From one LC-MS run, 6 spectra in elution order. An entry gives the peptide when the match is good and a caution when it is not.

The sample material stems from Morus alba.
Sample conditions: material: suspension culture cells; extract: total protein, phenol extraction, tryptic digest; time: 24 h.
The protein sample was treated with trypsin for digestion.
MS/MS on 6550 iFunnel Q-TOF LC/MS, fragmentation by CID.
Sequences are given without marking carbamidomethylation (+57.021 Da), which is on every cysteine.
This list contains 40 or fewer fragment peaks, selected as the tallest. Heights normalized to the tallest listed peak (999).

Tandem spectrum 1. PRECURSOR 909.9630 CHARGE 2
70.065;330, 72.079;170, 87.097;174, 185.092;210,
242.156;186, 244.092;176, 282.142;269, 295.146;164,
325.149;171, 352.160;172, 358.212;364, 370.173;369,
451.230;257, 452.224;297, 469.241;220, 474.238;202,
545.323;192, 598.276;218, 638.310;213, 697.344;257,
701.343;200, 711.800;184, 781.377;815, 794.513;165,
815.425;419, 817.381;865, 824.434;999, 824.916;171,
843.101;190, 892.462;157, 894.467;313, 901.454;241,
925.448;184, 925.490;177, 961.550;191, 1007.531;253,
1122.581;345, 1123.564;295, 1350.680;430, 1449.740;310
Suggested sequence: GNPTVEVDLITDNLYR
Match confidence: highly likely
Also possible: n/a
Backbone bonds with an ion: 8 of 15
What each peak is: y14²⁺ 824.434, y6 781.377, y11 1350.680, y14-H2O²⁺ 815.425, b4 370.173, y9 1122.581, imm. P 70.065, y7 894.467, y12 1449.740, b5-H2O 451.230, b7 697.344, y8 1007.531, precursor-NH3²⁺ 901.454, b5 469.241, b6 598.276, b9 925.448, b4-H2O 352.160, imm. V 72.079

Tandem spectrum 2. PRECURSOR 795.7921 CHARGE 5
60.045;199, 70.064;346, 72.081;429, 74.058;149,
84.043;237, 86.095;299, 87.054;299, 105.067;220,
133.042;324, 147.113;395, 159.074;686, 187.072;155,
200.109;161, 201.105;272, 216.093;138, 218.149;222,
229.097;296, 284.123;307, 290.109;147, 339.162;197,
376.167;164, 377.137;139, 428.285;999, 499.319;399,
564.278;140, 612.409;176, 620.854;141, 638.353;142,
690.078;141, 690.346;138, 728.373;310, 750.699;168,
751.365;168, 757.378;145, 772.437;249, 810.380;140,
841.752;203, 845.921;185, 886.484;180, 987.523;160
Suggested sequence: DAPMFVVGVNEHEYKPELNVVSNASCTTNCLAPLAK
Match confidence: highly likely
Also possible: n/a
Backbone bonds with an ion: 10 of 35
What each peak is: y4 428.285, a2 159.074, imm. V 72.081, y5 499.319, y1 147.113, imm. P 70.064, imm. C(cam) 133.042, b3 284.123, imm. L/I 86.095, imm. N 87.054, y7 772.437, imm. E-H2O 84.043, y2 218.149, imm. S 60.045, y8 886.484, y6 612.409, internal PMF 376.167, y9 987.523, b2 187.072

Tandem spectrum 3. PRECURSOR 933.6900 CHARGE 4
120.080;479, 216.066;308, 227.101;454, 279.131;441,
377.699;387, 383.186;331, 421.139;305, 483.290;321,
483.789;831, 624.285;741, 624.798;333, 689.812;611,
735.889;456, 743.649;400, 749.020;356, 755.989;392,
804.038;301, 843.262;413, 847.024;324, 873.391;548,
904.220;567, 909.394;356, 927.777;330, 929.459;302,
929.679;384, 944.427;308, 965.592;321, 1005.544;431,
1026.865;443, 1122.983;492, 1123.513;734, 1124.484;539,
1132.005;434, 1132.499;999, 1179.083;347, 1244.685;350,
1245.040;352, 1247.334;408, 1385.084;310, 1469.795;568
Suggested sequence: RPEEIGAGDQGHMFGYATDETPEFMPLSHVLATK
Match confidence: about even
Also possible: n/a
What each peak is: b21²⁺+i 1132.499, b12²⁺ 624.285, b13²⁺ 689.812, y13 1469.795, b16²⁺ 873.391, b21-H2O²⁺ 1122.983, imm. F 120.080, b21²⁺ 1132.005, b23²⁺ 1245.040, y9²⁺ 483.290, y9 965.592

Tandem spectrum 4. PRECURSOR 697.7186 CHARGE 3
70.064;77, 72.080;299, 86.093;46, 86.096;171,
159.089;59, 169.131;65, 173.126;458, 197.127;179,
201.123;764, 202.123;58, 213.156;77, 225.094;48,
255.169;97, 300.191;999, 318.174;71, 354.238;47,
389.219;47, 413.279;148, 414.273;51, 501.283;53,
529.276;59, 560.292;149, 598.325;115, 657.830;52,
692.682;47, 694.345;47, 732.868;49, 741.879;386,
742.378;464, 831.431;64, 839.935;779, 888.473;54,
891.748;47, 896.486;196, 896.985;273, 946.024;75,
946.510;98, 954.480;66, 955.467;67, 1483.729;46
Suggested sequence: SLVLPVPAFNVINGGSHAGNK
Match confidence: highly likely
Also possible: n/a
Backbone bonds with an ion: 8 of 20
What each peak is: b3 300.191, y17²⁺ 839.935, b2 201.123, y15²⁺+i 742.378, a2 173.126, y15²⁺ 741.879, imm. V 72.080, y18²⁺+i 896.985, y18²⁺ 896.486, internal PV 197.127, imm. L/I 86.096, b4 413.279, imm. P 70.064, y19²⁺ 946.024, y3 318.174, y10 954.480, y17-NH3²⁺ 831.431, internal PAFNV 529.276, y13²⁺ 657.830, y15-H2O²⁺ 732.868, y4 389.219

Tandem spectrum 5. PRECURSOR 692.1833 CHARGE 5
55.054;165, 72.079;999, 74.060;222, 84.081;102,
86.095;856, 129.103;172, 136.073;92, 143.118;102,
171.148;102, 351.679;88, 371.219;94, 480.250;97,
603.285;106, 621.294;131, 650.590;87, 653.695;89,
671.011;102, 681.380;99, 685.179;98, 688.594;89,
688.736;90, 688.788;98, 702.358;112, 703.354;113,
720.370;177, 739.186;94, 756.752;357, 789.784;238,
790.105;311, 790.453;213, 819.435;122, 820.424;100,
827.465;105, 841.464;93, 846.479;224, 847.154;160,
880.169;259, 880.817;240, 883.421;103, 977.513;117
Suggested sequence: HPDAVTVVTGIVGCAGLKPTVAAIEAGKDIALANK
Match confidence: highly likely
Also possible: n/a
Backbone bonds with an ion: 9 of 34
What each peak is: imm. V 72.079, imm. L/I 86.095, y23³⁺ 756.752, y27³⁺ 880.169, y24³⁺ 789.784, y26³⁺ 846.479, y1²⁺ 74.060, b7 720.370, y1-H2O 129.103, b6 621.294, b8 819.435, b10 977.513, b7-H2O 702.358, b6-H2O 603.285, y25³⁺ 827.465, imm. K-NH3 84.081, precursor-NH3⁵⁺ 688.788, b10-H2O²⁺ 480.250, y17²⁺ 841.464, precursor-H2O⁵⁺ 688.594, b7-H2O²⁺ 351.679

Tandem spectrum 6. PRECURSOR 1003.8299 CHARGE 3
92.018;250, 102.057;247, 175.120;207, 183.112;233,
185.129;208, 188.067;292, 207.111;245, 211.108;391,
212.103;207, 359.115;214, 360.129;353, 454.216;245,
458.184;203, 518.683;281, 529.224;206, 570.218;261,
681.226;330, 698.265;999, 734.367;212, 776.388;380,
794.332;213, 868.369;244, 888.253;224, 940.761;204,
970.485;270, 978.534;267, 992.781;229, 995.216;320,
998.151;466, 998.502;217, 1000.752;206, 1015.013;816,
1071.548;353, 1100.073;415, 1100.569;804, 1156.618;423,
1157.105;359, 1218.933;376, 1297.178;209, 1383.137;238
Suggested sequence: [Gln->pyro-Glu]-QVEDNELGLFAIFDGHLSHEIPNYLR
Match confidence: about even
Also possible: n/a
What each peak is: b6 698.265, y17²⁺ 1015.013, y19²⁺+i 1100.569, precursor-NH3³⁺ 998.151, y20²⁺ 1156.618, y19²⁺ 1100.073, b2 211.108, y18²⁺ 1071.548, b8 868.369, a2 183.112, b7-NH3 794.332, y1 175.120